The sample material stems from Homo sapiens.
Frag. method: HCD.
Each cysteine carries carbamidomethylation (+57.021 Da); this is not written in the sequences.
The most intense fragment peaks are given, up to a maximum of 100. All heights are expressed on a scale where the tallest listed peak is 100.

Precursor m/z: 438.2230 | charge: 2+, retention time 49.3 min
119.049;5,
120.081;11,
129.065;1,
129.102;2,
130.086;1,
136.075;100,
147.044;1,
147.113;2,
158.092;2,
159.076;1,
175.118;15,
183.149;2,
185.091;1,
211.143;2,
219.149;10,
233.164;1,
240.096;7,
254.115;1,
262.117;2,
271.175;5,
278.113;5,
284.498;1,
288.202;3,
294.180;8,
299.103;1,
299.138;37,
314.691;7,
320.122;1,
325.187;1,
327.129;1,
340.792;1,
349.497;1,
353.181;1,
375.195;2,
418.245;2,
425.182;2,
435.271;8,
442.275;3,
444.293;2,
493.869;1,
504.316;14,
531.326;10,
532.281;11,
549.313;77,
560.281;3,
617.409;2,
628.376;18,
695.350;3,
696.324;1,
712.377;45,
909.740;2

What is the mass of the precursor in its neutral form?
874.431 Da, i.e. (m/z − 1.00728) × 2.

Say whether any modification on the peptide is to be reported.
Negative.

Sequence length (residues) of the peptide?
Residue count: 6.

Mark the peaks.
immonium F	120.081
immonium Y	136.075
y1-NH3	158.092
y1	175.118
int NF	262.117
y2-NH3	271.175
int YN	278.113
y2	288.202
a2	299.138
b2	327.129
y3-NH3	418.245
int YNF	425.182
y3	435.271
y4-NH3	532.281
y4	549.313
y5-NH3	695.350
y5	712.377

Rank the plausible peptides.
1. YYNFLR, probability 99%

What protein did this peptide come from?
Probable serine carboxypeptidase CPVL (CPVL, Q9H3G5), residues 314 to 319.